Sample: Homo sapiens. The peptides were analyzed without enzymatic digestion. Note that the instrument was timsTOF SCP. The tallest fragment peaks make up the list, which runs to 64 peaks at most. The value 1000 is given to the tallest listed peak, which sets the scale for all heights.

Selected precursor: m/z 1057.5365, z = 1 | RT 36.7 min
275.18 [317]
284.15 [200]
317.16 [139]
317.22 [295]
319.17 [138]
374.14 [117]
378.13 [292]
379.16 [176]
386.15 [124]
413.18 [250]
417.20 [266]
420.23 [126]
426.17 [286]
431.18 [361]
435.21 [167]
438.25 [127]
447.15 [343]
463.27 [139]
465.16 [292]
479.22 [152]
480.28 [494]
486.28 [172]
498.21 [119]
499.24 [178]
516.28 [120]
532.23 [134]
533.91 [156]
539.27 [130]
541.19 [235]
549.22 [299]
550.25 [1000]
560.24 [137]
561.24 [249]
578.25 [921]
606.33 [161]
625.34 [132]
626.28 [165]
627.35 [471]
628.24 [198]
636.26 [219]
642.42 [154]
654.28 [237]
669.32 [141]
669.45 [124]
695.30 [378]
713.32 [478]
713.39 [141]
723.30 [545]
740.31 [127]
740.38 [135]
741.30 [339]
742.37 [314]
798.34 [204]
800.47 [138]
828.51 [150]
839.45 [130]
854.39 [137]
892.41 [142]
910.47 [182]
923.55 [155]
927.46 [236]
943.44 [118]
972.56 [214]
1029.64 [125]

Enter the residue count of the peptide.
9 residues.

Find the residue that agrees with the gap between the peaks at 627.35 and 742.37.
A gap of 115.02 fits aspartate (D), residue mass 115.03.

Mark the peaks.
{"317.22": "y3 +IGK", "480.28": "y4 +Y", "627.35": "y5 +F", "742.37": "y6 +D", "431.18": "b4", "578.25": "b5 +F", "741.30": "b6 +Y", "854.39": "b7 +I", "560.24": "b5-H2O", "723.30": "b6-H2O", "550.25": "a5", "713.32": "a6", "378.13": "internal DDF", "426.17": "internal DFY", "541.19": "internal DDFY"}

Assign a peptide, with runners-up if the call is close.
SLDDFYIGK - firm, 99%